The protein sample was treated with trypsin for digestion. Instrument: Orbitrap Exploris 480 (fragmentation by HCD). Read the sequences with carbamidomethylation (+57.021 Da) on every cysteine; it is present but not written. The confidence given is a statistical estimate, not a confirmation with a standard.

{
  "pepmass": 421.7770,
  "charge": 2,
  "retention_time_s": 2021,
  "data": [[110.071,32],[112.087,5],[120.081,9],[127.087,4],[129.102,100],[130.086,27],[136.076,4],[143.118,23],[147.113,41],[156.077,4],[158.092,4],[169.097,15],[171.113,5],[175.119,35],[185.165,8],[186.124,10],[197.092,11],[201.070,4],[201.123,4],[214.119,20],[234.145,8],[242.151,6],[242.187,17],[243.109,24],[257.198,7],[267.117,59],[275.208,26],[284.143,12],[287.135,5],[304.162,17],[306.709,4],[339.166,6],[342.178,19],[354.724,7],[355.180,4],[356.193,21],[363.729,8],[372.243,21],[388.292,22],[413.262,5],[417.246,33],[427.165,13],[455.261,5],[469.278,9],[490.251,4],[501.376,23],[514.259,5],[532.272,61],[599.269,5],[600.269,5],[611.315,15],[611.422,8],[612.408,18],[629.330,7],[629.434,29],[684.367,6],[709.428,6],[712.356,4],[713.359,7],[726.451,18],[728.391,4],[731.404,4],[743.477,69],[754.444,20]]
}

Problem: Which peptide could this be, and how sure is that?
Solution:
1) VNQILKK	0.99

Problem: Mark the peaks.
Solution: 129.102: y1-H2O, 743.477: y6, 147.113: y1, 629.434: y5, 130.086: y1-NH3, 275.208: y2, 501.376: y4, 388.292: y3, 356.193: int NQI, 372.243: y6++, 214.119: b2, 342.178: b3, 612.408: y5-NH3, 726.451: y6-NH3, 197.092: b2-NH3, 186.124: a2, 469.278: int NQIL, 363.729: y6-NH3++, 257.198: y2-H2O, 455.261: b4, 413.262: precursor-NH3++, 306.709: y5-NH3++

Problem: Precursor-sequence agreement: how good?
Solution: Calculated m/z 421.7765 implies an error of +1.1 ppm.

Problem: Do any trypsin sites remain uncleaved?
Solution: 1 found, after K6.

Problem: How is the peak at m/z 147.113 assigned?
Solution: Identity of m/z 147.113: y1 - the last residue (K), charge 1+.

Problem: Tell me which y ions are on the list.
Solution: y1, y2, y3, y4, y5 and y6.